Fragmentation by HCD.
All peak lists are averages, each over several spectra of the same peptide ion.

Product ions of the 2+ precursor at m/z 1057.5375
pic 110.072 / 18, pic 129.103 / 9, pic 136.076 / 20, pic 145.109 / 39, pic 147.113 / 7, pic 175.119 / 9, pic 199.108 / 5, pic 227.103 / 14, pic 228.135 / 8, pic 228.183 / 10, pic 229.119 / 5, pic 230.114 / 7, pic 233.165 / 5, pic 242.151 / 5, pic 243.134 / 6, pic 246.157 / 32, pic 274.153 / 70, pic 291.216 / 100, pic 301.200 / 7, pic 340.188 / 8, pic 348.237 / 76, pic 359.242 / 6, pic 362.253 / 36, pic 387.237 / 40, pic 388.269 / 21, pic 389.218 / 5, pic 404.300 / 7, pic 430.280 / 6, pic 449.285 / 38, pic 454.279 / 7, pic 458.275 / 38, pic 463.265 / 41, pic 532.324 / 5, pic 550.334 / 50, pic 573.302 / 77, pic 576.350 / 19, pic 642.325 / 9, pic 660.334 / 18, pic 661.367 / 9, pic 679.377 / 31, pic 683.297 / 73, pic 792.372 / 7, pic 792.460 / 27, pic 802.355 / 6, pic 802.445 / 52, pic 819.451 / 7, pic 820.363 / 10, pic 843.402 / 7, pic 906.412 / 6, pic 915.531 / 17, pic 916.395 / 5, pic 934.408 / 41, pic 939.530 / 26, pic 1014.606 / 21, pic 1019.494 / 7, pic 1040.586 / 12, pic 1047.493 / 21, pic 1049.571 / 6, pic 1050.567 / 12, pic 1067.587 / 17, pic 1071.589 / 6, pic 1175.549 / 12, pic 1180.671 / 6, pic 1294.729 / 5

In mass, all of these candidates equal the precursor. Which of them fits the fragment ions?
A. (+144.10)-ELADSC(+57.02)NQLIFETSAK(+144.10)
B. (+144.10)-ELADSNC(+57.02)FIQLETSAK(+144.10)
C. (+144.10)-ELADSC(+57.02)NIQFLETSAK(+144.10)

Option C. Match counts for b and y ions: 16 for A, 13 for B and 18 for C.

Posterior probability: 99%
Peak assignments:
145.109  intact tag
228.135  NI internal
242.151  IQ internal
243.134  LE internal
246.157  a1+
274.153  b1+
291.216  y1+
359.242  a2+
362.253  y2+
387.237  b2+
389.218  IQF internal
430.280  a3+
449.285  y3+
458.275  b3+
532.324  y4-H2O+
550.334  y4+
573.302  b4+
642.325  b5-H2O+
660.334  b5+
661.367  y5-H2O+
679.377  y5+
792.372  a6+
792.460  y6+
802.355  b6-H2O+
820.363  b6+
906.412  a7+
916.395  b7-H2O+
934.408  b7+
939.530  y7+
1019.494  a8+
1047.493  b8+
1049.571  y8-H2O+
1050.567  y8-NH3+
1067.587  y8+
1175.549  b9+
1180.671  y9+